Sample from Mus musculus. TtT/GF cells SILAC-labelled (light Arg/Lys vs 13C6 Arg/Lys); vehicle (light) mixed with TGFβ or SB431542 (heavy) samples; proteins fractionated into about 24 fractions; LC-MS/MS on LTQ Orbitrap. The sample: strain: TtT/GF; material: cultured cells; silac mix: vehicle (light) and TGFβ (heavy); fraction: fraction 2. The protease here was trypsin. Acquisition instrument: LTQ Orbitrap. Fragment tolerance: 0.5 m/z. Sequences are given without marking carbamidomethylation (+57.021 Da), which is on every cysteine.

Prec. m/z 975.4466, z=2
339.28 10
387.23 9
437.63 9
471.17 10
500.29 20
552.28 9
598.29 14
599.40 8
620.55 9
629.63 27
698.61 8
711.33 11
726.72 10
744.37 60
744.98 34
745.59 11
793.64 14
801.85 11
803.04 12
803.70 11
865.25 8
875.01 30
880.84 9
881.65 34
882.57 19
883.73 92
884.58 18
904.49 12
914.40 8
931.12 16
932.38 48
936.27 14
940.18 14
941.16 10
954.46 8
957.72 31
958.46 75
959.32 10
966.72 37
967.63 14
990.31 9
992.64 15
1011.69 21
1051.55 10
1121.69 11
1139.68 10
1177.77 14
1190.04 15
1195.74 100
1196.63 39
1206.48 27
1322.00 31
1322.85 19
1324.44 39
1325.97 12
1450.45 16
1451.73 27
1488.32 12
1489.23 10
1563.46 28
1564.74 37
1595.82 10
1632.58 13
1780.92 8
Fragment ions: y3 (387.23); y4 (500.29); a5 or y10(2+) (598.29); y6 (744.37); y13(2+) (801.85); y7 (881.65); y7 iso1 (882.57); y14(2+) (883.73); y15-H2O(2+) (931.12); y15(2+) or b8 (940.18); precursor-H2O(2+) (966.72); b9-H2O (1051.55); y10 (1195.74); y10 iso1 (1196.63); b10 (1206.48); y11 (1324.44); b12 (1450.45); b13 (1563.46); b14-H2O (1632.58); b15-NH3 (1780.92)
Leading candidate: ALYDYEGQEHDELSFK[Label:13C(6)], 99%
Modifications: a heavy SILAC label on K16
Formula: C81[13C]6H122N20O31
Monoisotopic mass: 1948.8786 Da
Backbone bonds with an ion: 8 of 15
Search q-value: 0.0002
Protein: Protein kinase C and casein kinase substrate in neurons protein 2 (Pacsin2, Q9WVE8)
Protein positions: 433-448
Organism: Mus musculus